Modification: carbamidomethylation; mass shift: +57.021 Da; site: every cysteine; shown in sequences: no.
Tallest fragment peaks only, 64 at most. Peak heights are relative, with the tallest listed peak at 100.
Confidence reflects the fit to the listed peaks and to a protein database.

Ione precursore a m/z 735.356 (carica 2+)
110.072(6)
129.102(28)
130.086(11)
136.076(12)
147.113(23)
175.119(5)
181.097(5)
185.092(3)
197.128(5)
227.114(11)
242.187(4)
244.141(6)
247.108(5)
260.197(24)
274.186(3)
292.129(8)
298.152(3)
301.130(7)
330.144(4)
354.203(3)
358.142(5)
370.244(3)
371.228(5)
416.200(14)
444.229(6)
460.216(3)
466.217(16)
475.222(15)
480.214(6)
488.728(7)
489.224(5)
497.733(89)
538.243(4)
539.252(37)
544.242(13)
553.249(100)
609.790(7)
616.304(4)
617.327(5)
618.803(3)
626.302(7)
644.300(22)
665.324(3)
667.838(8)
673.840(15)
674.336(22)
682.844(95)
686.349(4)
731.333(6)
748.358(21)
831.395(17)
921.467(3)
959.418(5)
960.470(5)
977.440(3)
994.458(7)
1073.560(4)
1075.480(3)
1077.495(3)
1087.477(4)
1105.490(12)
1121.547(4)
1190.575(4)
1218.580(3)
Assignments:
y1 +K 147.113
b2 +SR 244.141
b4 +AE 444.229
b6 +AE 644.300
b7 +S 731.333
b10^2 +WYR 618.803
y1-18 129.102
y1-17 130.086
y11-18^2 682.844
b2-17 227.114
b3-17 298.152
b10-18 1218.580
b10-18^2 609.790
a6 616.304
imm Y 136.076
Leading candidate: SRAEAESWYRSK (highly likely, 90%)
Modifications: none
Calculated monoisotopic mass: 1468.7059 Da
Explained intensity: 30%
Bond coverage: 6 of 11
Observed mass: 1468.697 Da
Order not fixed by the main ion series: S1-R2, A3-E4, A5-E6, W8-R10

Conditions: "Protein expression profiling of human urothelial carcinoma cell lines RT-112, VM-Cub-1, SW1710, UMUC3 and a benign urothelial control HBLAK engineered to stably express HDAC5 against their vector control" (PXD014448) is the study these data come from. The sample under study is from Homo sapiens. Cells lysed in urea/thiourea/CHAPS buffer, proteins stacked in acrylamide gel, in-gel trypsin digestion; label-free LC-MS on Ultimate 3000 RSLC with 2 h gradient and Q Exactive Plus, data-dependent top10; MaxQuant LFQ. The sample: strain: SW1710; material: cultured cells; genotype: empty vector control; health: urothelial carcinoma; medium: DMEM GlutaMAX with 10% fetal calf serum. Digestion was done with trypsin. Peptide fragmentation: HCD.